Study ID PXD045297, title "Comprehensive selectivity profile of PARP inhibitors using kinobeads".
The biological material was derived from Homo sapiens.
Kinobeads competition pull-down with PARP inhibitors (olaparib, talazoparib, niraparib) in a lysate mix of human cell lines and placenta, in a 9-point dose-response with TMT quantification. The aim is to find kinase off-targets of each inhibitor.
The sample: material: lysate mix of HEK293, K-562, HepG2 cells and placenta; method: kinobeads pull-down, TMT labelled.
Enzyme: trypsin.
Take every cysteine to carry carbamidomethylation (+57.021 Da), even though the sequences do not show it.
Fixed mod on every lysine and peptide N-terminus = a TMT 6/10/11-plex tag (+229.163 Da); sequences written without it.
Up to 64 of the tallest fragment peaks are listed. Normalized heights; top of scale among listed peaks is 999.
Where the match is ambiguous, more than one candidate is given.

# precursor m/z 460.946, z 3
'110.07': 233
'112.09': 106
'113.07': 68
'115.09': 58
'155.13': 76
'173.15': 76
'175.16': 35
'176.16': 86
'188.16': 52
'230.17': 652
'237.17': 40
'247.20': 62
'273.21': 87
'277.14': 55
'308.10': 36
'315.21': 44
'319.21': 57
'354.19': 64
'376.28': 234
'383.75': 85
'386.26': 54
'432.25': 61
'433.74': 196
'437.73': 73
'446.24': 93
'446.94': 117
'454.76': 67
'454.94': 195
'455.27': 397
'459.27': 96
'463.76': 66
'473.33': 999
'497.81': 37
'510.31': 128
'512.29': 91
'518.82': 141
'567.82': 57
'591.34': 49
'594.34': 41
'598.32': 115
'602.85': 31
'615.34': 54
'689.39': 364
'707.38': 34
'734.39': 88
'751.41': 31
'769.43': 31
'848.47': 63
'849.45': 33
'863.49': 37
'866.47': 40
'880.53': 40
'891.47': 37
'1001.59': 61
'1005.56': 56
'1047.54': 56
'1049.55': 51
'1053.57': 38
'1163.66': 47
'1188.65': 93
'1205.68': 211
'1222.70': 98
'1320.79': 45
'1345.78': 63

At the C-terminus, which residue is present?
Lysine [K].

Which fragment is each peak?
376.28 y1 +K | 473.33 y2 +P | 237.17 y2^2 | 383.75 y4^2 +HR | 880.53 y5 +N | 518.82 y6^2 +R | 615.34 b3 +DRN | 454.76 b5^2 +HR | 1005.56 b6 +P | 432.25 y5-NH3^2 | 510.31 y6-NH3^2 | 598.32 b3-NH3 | 734.39 b4-H2O | 891.47 b5-NH3 | 446.24 b5-NH3^2 | 454.94 parent-H2O^3 | 455.27 parent-NH3^3 | 110.07 imm H | 112.09 imm R-NH3 | 230.17 cleaved tag

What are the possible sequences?
DRNHRPK
How sure: 0.95